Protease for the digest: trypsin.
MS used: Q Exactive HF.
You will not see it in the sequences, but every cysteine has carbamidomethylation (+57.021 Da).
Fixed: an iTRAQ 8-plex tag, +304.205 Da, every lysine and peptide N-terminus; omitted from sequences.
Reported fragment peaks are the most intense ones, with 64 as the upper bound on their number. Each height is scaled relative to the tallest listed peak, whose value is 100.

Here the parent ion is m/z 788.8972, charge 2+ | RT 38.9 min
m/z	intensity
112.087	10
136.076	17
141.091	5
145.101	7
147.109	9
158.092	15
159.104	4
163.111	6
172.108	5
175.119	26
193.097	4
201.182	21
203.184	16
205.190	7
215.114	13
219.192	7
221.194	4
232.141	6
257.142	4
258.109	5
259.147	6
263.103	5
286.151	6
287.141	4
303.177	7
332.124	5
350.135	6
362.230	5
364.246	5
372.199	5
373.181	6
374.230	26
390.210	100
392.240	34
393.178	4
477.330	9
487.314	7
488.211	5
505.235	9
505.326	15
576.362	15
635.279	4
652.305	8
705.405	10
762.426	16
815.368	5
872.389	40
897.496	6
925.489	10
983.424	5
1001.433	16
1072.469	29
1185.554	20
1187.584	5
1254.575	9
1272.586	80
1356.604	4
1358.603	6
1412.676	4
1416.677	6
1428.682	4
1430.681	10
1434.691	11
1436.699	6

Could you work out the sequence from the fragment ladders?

In neutral form, the 2+ precursor at m/z 788.8972 has a mass of 1575.780 Da.

From a start of water plus a proton (19.018), the y ions read from the C-terminal end:
y1 175.119: +156.101 = R
y2 232.141: +57.022 = G
y3 303.177: +71.036 = A
y4 390.210: +87.033 = S
y5 505.235: +115.025 = D
y6 652.305: +147.070 = F
y7 815.368: +163.063 = Y
y8 872.389: +57.021 = G
y9 1001.433: +129.044 = E
y10 1072.469: +71.036 = A
y11 1185.554: +113.085 = L/I
Between the last y ion and the whole peptide (MH+): 391.23 = S with the terminal +304.21

b series read N-terminus first; origin at a proton (1.007):
b1 392.240: +391.233 = S with the terminal +304.21
b2 505.326: +113.086 = L/I
b3 576.362: +71.036 = A
b4 705.405: +129.043 = E
b5 762.426: +57.021 = G
b6 925.489: +163.063 = Y
b8 1187.584: +262.095 = a gap that may be D + F, or M + M (this step gives no order)

Answer: the peptide is SLAEGYFDSAGR, with calculated mass 1575.784 Da. The ladders do not distinguish L from I.

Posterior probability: 0.99
What each peak is: 112.09: Imm-R-NH3 | 136.08: Imm-Y | 158.09: y1-NH3 | 175.12: y1 | 215.11: y2-NH3 | 232.14: y2 | 258.11: int AEG | 263.10: int FD | 286.15: y3-NH3 | 303.18: y3 | 332.12: int EGY-H2O | 350.14: int EGY | 364.25: a1 | 372.20: y4-H2O | 373.18: y4-NH3 | 390.21: y4 | 392.24: b1 | 477.33: a2 | 487.31: b2-H2O | 488.21: y5-NH3 | 505.24: y5 | 505.33: b2 | 576.36: b3 | 635.28: y6-NH3 | 652.31: y6 | 705.41: b4 | 762.43: b5 | 815.37: y7 | 872.39: y8 | 897.50: a6 | 925.49: b6 | 983.42: y9-H2O | 1001.43: y9 | 1072.47: y10 | 1185.55: y11 | 1187.58: b8